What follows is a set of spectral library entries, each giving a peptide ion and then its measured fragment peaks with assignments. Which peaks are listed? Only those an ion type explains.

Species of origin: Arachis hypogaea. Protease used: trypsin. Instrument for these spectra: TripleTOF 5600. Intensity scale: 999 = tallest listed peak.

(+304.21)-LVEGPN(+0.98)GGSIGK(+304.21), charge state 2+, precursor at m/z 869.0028
305.211 107 <intact tag>
390.301 90 <a1>
418.297 229 <b1>
451.317 163 <y1>
508.332 163 <y2>
517.365 73 <b2>
915.517 192 <b6>
937.539 82 <y7>
1091.612 153 <y9>
1220.664 81 <y10>
1319.698 174 <y11>
1736.997 999 <p>
Confidence in the match: 95%